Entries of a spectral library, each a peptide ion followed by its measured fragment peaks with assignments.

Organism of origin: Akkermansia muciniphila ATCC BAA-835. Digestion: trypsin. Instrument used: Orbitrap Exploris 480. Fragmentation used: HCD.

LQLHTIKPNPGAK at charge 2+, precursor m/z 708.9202
103.720, 3
172.071, 11
186.124, 2
214.119, 6
226.119, 3
242.150, 4 (b(2))
243.146, 2
271.140, 7
323.133, 2
325.186, 3
340.161, 2
368.155, 6
372.225, 4 (y(4))
385.183, 10
422.203, 4
435.234, 2
439.231, 7
450.199, 4
456.256, 4
467.225, 17
480.283, 2
484.251, 12
522.266, 4
522.801, 2 (y(10)-H2O++)
531.807, 4 (y(10)++)
583.319, 4 (y(6))
588.345, 3 (y(11)++)
651.315, 2
699.918, 5 (parent-H2O++)
711.407, 3 (y(7))
824.499, 2 (y(8))
836.393, 4
916.417, 3
925.548, 6 (y(9))
933.443, 100
1032.511, 6
1045.624, 2 (b(9))
1062.602, 4 (y(10))
1146.555, 9
1175.704, 2 (y(11))
Chance of being right: 99%

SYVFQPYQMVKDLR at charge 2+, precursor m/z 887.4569
101.071, 4 (imm Q)
120.081, 9 (imm F)
127.740, 3
129.102, 8
136.076, 4 (imm Y)
165.102, 3
175.119, 4 (y(1))
219.150, 4 (VF-CO internal)
223.108, 21 (a(2))
247.144, 5 (VF internal)
251.103, 45 (b(2))
276.134, 10 (FQ internal)
288.203, 32 (y(2))
305.149, 3
350.171, 44 (b(3))
375.202, 4 (VFQ internal)
389.183, 4 (QPY internal)
403.232, 3 (y(3))
469.244, 3 (a(4))
497.239, 10 (b(4))
531.327, 4 (y(4))
575.308, 12 (y(9)++)
625.296, 3 (b(5))
630.334, 4 (y(10)-H2O++)
630.828, 9 (y(10)-NH3++)
695.354, 3
701.440, 4
712.872, 4 (y(11)++)
713.372, 5 (y(11)++ isotope)
761.434, 6 (y(6))
762.418, 5
762.909, 4
862.413, 4
1004.046, 6
1052.558, 6 (y(8))
1132.587, 4 (y(9)-NH3)
1149.609, 100 (y(9))
1260.646, 5 (y(10)-NH3)
1277.668, 14 (y(10))
1424.740, 13 (y(11))
Chance of being right: 99%

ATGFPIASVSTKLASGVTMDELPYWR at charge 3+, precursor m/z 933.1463
101.071, 11
110.071, 24
120.081, 39 (imm F)
129.102, 37
136.076, 15 (imm Y)
173.092, 19 (b(2))
175.119, 15 (y(1))
177.102, 11
183.150, 17 (PI-CO internal)
211.144, 12 (PI internal)
212.103, 41 (b(3)-H2O)
230.114, 10 (b(3))
282.180, 12 (PIA internal)
349.188, 49 (a(4))
377.184, 13 (b(4))
397.195, 17
480.261, 10
620.332, 12
621.315, 55 (y(4))
699.368, 10
734.400, 16 (y(5))
784.457, 10
793.384, 54
863.442, 24 (y(6))
864.433, 11
897.535, 12
968.528, 12
977.496, 12 (y(17)++)
978.474, 28 (y(7))
1050.491, 14
1070.520, 13
1106.065, 20 (y(20)++)
1109.512, 18 (y(8))
1210.576, 32
1211.129, 53 (y(22)++)
1211.624, 100 (y(22)++ isotope)
1366.657, 14 (y(11))
1374.716, 10
1453.678, 16 (y(12))
1524.710, 14 (y(13))
Chance of being right: 99%